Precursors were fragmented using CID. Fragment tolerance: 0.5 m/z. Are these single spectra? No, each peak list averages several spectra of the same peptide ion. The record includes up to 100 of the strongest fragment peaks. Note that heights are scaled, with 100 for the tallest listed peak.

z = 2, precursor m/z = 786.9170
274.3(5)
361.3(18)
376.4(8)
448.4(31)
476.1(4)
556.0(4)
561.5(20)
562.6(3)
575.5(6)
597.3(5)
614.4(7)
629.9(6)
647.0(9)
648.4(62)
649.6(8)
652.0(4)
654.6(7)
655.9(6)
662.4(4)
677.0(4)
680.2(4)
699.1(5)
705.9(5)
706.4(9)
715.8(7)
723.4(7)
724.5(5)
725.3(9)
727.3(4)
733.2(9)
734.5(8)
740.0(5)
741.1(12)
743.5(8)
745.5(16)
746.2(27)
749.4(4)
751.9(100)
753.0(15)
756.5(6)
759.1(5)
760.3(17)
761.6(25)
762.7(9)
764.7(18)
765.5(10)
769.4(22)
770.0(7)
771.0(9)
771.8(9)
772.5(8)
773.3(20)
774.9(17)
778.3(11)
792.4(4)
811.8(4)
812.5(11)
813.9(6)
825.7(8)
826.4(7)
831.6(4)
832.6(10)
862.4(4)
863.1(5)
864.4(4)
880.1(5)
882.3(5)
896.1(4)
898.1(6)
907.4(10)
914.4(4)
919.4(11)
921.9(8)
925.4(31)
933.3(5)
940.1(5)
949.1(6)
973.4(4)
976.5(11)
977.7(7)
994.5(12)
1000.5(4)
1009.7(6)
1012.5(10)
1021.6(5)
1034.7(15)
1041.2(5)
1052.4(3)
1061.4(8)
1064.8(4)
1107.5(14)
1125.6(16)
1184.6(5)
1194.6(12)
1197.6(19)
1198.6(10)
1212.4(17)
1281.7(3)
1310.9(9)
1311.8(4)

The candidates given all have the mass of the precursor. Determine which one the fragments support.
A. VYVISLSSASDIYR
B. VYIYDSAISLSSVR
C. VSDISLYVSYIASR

Candidate B: VYIYDSAISLSSVR.

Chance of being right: 0.99
Peak identities:
ion	m/z
y_2	274.3
y_3	361.3
b_3	376.4
y_4	448.4
y_5	561.5
y_5 13C	562.6
y_6	648.4
y_6 13C	649.6
b_6-H2O	723.4
y_7-H2O	743.5
y_7	761.6
y_7 13C	762.7
parent-H2O^2+	778.3
b_7	812.5
y_8	832.6
b_8-H2O	907.4
y_9	919.4
b_8	925.4
b_9-H2O	994.5
b_9	1012.5
y_10	1034.7
b_10-H2O	1107.5
b_10	1125.6
b_11-H2O	1194.6
y_11	1197.6
y_11 13C	1198.6
b_12-H2O	1281.7
y_12	1310.9
y_12 13C	1311.8